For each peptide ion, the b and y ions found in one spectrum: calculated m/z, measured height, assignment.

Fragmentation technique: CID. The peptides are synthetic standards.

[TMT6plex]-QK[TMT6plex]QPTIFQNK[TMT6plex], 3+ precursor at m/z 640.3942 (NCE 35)
358.229   2 (b(1))
376.276   8 (y(1))
422.276   7 (b(3)^2)
470.803   1 (b(4)^2)
490.319   6 (y(2))
521.326   12 (b(5)^2)
538.819   3 (y(7)^2)
577.869   16 (b(6)^2)
602.848   3 (y(8)^2)
618.377   100 (y(3))
651.403   3 (b(7)^2)
715.487   8 (b(2))
765.446   11 (y(4))
772.453   6 (b(9)^2)
781.477   3 (y(9)^2)
843.545   3 (b(3))
878.530   3 (y(5))
979.577   2 (y(6))
1076.630   4 (y(7))

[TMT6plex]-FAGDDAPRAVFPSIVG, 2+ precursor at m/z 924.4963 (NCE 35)
377.239   7 (b(1))
448.276   5 (b(2))
472.277   2 (y(5))
505.297   3 (b(3))
530.275   3 (b(8)^2)
557.324   3 (y(11)^2)
565.793   1 (b(9)^2)
614.838   1 (y(12)^2)
615.327   4 (b(10)^2)
619.345   5 (y(6))
620.324   35 (b(4))
688.862   10 (b(11)^2)
735.351   88 (b(5))
737.388   5 (b(12)^2)
780.904   33 (b(13)^2)
806.388   11 (b(6))
837.446   45 (b(14)^2)
886.980   35 (b(15)^2)
945.552   3 (y(9))
1042.604   15 (y(10))
1059.542   2 (b(8))
1113.641   100 (y(11))
1130.579   1 (b(9))
1228.668   36 (y(12))
1229.648   11 (b(10))
1343.695   2 (y(13))
1376.716   14 (b(11))
1400.717   9 (y(14))
1471.754   12 (y(15))
1560.801   2 (b(13))
1673.885   3 (b(14))

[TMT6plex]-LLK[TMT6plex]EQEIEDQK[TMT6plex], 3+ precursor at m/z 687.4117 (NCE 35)
343.254   8 (b(1))
376.276   11 (y(1))
407.302   6 (b(3)^2)
431.248   2 (y(5)^2)
456.338   3 (b(2))
471.823   19 (b(4)^2)
504.334   49 (y(2))
535.852   20 (b(5)^2)
559.798   2 (y(7)^2)
600.374   60 (b(6)^2)
619.361   15 (y(3))
656.916   28 (b(7)^2)
721.437   17 (b(8)^2)
748.404   17 (y(4))
778.950   100 (b(9)^2)
802.948   10 (y(9)^2)
813.596   2 (b(3))
842.980   7 (b(10)^2)
859.490   18 (y(10)^2)
861.488   15 (y(5))
942.639   8 (b(4))
990.531   6 (y(6))
1070.697   2 (b(5))
1118.589   4 (y(7))
1199.740   2 (b(6))
1247.632   2 (y(8))
1441.867   1 (b(8))
1556.894   2 (b(9))

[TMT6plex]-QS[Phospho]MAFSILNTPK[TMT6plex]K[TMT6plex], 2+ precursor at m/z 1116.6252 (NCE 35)
358.229   10 (b(1))
376.276   47 (y(1))
525.227   4 (b(2))
579.884   5 (y(6)^2)
636.426   3 (y(7)^2)
656.268   5 (b(3))
679.942   2 (y(8)^2)
727.305   15 (b(4))
733.534   13 (y(2))
753.476   2 (y(9)^2)
788.995   6 (y(10)^2)
830.586   100 (y(3))
854.515   6 (y(11)^2)
874.373   28 (b(5))
928.991   60 (b(12)^2)
931.634   52 (y(4))
938.014   6 (y(12)^2)
961.405   27 (b(6))
1045.677   80 (y(5))
1074.489   43 (b(7))
1158.761   46 (y(6))
1187.573   12 (b(8))
1271.845   21 (y(7))
1301.616   14 (b(9))
1358.877   36 (y(8))
1402.664   11 (b(10))
1505.946   24 (y(9))
1576.983   12 (y(10))
1708.023   9 (y(11))
1856.975   3 (b(12))
1875.021   1 (y(12))

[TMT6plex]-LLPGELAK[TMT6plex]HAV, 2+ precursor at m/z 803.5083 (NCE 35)
326.182   2 (y(3))
343.254   40 (b(1))
456.338   54 (b(2))
553.391   1 (b(3))
575.843   10 (y(9)^2)
610.413   2 (b(4))
632.385   9 (y(10)^2)
640.921   23 (b(8)^2)
683.440   8 (y(4))
709.450   36 (b(9)^2)
739.455   12 (b(5))
744.969   56 (b(10)^2)
754.477   15 (y(5))
852.539   5 (b(6))
867.561   12 (y(6))
923.576   6 (b(7))
996.604   3 (y(7))
1053.625   5 (y(8))
1150.678   100 (y(9))
1263.762   18 (y(10))
1280.834   5 (b(8))

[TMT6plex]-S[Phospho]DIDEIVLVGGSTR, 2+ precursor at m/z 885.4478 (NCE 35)
276.167   1 (y(2))
345.201   8 (y(7)^2)
363.199   3 (y(3))
394.735   3 (y(8)^2)
397.169   17 (b(1))
420.220   8 (y(4))
451.277   4 (y(9)^2)
477.242   52 (y(5))
512.195   30 (b(2))
515.798   12 (y(10)^2)
573.312   14 (y(11)^2)
576.310   33 (y(6))
625.280   22 (b(3))
629.854   17 (y(12)^2)
687.367   42 (y(13)^2)
689.394   64 (y(7))
740.307   73 (b(4))
788.462   81 (y(8))
869.349   100 (b(5))
901.547   37 (y(9))
982.433   38 (b(6))
1030.589   76 (y(10))
1081.502   45 (b(7))
1145.616   27 (y(11))
1194.586   38 (b(8))
1258.700   50 (y(12))
1293.654   29 (b(9))
1350.676   6 (b(10))
1373.727   18 (y(13))
1407.697   4 (b(11))
1494.729   3 (b(12))
1595.777   20 (b(13))

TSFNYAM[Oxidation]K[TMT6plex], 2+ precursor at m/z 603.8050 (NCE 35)
189.087   1 (b(2))
336.155   1 (b(3))
376.276   34 (y(1))
379.209   1 (y(4)^2)
436.231   9 (y(5)^2)
450.198   6 (b(4))
509.765   36 (y(6)^2)
523.311   37 (y(2))
553.281   7 (y(7)^2)
594.348   100 (y(3))
613.262   7 (b(5))
684.299   5 (b(6))
757.412   19 (y(4))
831.334   6 (b(7))
871.455   13 (y(5))
1018.523   3 (y(6))

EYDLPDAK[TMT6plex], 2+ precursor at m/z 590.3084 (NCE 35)
330.200   10 (y(4)^2)
376.276   9 (y(1))
386.742   4 (y(5)^2)
408.140   10 (b(3))
447.313   5 (y(2))
521.224   19 (b(4))
525.787   2 (y(7)^2)
562.340   7 (y(3))
618.277   1 (b(5))
659.393   100 (y(4))
733.304   2 (b(6))
772.477   3 (y(5))
804.341   2 (b(7))
887.504   3 (y(6))